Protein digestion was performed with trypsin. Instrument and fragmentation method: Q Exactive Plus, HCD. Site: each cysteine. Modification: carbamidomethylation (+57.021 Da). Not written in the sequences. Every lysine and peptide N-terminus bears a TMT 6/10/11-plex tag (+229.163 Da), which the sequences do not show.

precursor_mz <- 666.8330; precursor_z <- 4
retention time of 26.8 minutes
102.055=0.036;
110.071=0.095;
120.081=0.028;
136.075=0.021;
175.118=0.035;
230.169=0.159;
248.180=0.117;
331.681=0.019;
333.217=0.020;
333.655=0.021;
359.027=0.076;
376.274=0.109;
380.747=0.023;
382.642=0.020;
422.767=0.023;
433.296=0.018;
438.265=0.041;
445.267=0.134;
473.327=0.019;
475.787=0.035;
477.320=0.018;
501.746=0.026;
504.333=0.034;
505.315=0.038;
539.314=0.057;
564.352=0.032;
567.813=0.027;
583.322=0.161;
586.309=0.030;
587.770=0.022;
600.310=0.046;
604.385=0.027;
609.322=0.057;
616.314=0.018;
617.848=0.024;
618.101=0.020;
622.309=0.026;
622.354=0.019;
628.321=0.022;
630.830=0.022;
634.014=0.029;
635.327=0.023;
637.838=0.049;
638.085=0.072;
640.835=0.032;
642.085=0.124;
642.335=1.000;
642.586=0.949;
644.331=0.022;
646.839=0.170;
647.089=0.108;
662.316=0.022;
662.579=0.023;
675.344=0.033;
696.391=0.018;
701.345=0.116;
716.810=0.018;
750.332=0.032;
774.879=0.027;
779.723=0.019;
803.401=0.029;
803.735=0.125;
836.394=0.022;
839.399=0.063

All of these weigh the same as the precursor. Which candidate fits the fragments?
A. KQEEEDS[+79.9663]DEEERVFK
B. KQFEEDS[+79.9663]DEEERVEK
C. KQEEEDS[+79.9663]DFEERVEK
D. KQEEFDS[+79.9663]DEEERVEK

Candidate C: KQEEEDS[+79.9663]DFEERVEK.

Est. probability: 99%
Peak annotations:
| m/z | ion |
|---|---|
| 642.335 | precursor-H3PO4++++ |
| 642.586 | precursor-H3PO4++++ M+1 |
| 583.322 | y7++ |
| 230.169 | tag ion |
| 445.267 | y5++ |
| 701.345 | b8-H3PO4++ |
| 376.274 | y1+ |
| 839.399 | b10-H3PO4++ |
| 609.322 | b6++ |
| 505.315 | y2+ |
| 102.055 | imm E |
| 675.344 | y9-H3PO4++ |
| 640.835 | y8++ |
| 750.332 | b8++ |
| 120.081 | imm F |
| 774.879 | b9-H3PO4++ |
| 604.385 | y3+ |
| 422.767 | b3++ |
| 380.747 | y4++ |